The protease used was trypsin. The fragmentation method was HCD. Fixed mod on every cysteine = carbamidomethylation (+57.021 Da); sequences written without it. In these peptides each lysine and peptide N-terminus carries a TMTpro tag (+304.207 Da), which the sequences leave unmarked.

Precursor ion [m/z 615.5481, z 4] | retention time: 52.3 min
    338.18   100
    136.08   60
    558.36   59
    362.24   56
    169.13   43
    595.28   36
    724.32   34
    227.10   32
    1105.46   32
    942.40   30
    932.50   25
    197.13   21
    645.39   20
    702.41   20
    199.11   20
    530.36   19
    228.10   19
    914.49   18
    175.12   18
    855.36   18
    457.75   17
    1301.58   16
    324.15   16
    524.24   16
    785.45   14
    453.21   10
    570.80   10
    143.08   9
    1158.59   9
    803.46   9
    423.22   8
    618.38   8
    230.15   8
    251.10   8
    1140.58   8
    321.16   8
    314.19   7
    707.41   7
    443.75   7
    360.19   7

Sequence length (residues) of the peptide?
A total of 20 residues.

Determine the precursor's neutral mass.
2458.163 Da, found by subtracting 1.00728 from the m/z and multiplying the difference by 4.

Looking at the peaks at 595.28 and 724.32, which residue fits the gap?
The gap amounts to 129.04; the matching residue is glutamate (E) at residue mass 129.04.

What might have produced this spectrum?
  GPVSGTEPEPVYSMEAADYR, almost certain

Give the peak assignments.
175.12: y1 +R; 338.18: y2 +Y; 453.21: y3 +D; 524.24: y4 +A; 595.28: y5 +A; 724.32: y6 +E; 855.36: y7 +M; 942.40: y8 +S; 1105.46: y9 +Y; 1301.58: y11 +PV; 362.24: b1 +G; 558.36: b3 +PV; 645.39: b4 +S; 702.41: b5 +G; 803.46: b6 +T; 932.50: b7 +E; 1158.59: b9 +PE; 321.16: y2-17; 785.45: b6-18; 914.49: b7-18; 1140.58: b9-18; 530.36: a3; 143.08: int(AA); 169.13: int(PV-28); 197.13: int(PV); 199.11: int(EP-28); 227.10: int(EP); 251.10: int(YS); 324.15: int(PEP); 360.19: int(PVY); 423.22: int(PEPV); 136.08: Imm-Y

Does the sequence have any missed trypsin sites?
Zero.